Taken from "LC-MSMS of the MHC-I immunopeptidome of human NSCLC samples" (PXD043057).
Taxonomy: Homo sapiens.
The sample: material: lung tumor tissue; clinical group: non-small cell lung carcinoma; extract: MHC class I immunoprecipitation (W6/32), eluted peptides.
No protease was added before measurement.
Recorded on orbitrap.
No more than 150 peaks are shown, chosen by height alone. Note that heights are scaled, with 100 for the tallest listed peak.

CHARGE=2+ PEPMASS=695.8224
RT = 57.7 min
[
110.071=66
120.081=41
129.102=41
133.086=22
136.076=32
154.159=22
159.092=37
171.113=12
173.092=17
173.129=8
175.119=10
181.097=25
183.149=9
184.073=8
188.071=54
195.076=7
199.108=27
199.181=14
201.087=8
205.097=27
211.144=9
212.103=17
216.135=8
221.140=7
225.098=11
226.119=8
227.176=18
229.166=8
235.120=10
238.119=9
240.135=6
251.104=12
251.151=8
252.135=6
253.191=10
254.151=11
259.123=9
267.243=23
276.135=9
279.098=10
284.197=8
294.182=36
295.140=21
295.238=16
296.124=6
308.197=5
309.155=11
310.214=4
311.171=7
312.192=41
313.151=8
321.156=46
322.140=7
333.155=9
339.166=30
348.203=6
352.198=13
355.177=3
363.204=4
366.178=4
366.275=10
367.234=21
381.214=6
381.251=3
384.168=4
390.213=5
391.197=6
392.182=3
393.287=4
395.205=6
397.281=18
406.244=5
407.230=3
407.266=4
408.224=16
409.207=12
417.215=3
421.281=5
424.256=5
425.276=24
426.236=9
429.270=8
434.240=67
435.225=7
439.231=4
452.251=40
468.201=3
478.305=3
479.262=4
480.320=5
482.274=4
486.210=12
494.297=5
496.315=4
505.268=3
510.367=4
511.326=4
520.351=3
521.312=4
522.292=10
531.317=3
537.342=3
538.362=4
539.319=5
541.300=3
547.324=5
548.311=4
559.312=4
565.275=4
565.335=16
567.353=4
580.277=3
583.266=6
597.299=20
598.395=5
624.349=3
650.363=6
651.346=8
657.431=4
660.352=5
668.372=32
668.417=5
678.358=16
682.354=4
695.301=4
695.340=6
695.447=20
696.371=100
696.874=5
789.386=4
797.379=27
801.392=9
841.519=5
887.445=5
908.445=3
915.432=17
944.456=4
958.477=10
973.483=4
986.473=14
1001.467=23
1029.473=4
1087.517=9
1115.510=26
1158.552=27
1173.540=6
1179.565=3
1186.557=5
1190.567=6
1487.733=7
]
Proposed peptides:
* AEPRVEDFGNAW (prob. 0.90)
Modifications: none | Share of listed intensity explained: 15% | Backbone bonds with an ion: 7 of 11 | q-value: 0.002 | Observed mass: 1389.630 Da
Identified fragments: 205.097 (y1), 276.135 (y2), 1190.567 (y10), 201.087 (b2), 682.354 (b6), 797.379 (b7), 944.456 (b8), 1001.467 (b9), 1115.510 (b10), 1186.557 (b11), 1173.540 (y10-NH3), 173.092 (a2), 1087.517 (a10), 1158.552 (a11), 120.081 (imm F), 159.092 (imm W)